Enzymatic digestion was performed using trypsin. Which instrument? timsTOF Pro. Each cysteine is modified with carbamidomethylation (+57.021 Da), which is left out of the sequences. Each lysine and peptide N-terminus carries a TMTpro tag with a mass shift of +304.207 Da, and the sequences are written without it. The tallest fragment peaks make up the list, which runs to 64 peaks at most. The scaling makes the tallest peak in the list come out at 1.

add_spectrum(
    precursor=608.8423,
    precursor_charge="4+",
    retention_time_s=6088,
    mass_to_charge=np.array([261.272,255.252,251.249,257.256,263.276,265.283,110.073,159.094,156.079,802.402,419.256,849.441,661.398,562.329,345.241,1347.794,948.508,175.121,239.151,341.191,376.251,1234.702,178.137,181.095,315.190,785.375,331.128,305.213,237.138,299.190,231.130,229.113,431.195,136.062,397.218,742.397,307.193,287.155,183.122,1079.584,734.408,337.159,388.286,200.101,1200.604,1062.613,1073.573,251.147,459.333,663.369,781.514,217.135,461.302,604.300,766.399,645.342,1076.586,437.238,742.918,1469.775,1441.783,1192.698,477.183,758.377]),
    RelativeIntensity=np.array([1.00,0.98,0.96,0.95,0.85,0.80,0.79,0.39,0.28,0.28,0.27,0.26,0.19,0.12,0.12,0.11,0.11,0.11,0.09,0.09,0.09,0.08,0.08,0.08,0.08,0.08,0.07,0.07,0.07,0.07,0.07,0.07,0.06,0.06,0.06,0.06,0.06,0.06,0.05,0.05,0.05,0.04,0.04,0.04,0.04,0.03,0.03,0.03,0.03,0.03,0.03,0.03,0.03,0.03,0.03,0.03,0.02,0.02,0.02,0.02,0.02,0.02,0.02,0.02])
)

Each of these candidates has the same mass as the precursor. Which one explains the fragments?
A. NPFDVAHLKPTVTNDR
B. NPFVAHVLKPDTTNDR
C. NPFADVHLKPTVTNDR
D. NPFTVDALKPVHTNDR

Final answer: C, NPFADVHLKPTVTNDR. b and y ions matched: 9 for A, 3 for B, 11 for C and 3 for D.

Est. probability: 99%
Fragment ions: 110.073: H immonium | 175.121: y1 | 305.213: intact tag | 419.256: b1 | 604.300: y5 | 663.369: b3 | 734.408: b4 | 742.918: y10++ | 785.375: y7-NH3 | 802.402: y7 | 849.441: b5 | 948.508: b6 | 1234.702: y8 | 1347.794: y9